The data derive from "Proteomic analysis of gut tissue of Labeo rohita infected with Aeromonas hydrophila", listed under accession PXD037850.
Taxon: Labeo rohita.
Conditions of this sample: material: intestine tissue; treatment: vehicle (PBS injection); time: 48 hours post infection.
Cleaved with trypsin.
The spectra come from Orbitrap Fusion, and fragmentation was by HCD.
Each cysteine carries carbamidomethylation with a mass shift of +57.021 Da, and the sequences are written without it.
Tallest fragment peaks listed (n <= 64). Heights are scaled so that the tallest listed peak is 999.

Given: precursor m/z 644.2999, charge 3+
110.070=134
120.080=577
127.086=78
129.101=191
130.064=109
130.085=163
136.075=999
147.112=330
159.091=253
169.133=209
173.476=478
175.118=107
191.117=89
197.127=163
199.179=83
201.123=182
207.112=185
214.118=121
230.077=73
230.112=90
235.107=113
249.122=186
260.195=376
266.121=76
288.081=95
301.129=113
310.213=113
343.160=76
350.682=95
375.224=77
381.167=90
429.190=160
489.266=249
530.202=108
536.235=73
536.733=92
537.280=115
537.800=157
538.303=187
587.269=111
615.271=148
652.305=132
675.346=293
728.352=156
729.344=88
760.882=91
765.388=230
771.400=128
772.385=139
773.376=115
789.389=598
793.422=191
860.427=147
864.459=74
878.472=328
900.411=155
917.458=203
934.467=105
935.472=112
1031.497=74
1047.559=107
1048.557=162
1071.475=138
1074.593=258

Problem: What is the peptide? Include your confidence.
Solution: YAGHWLGDNGANWNDIK, 99%

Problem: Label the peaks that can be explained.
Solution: y1 +K = 147.112, y2 +I = 260.195, y3 +D = 375.224, y4 +N = 489.266, y5 +W = 675.346, y6 +N = 789.389, y7 +A = 860.427, y8 +G = 917.458, y9 +N = 1031.497, b2 +YA = 235.107, b4 +GH = 429.190, b5 +W = 615.271, b6 +L = 728.352, b8 +GD = 900.411, b10 +NG = 1071.475, b10 2+ = 536.235, y1-H2O = 129.101, y1-NH3 = 130.085, a2 = 207.112, a5 = 587.269, internal-DN = 230.077, internal-NW = 301.129, internal-NDI = 343.160, internal-GHW = 381.167, internal-NWND = 530.202, H immonium = 110.070, Y immonium = 136.075, W immonium = 159.091, b10 2+ isotope = 536.733
Likely also present: VNPVLLDYAQR (2+, m/z 644.36): y1 = 175.118, b2 = 214.118, y4 = 537.280, y5 = 652.305, y6 = 765.388, y7 = 878.472, y9 = 1074.593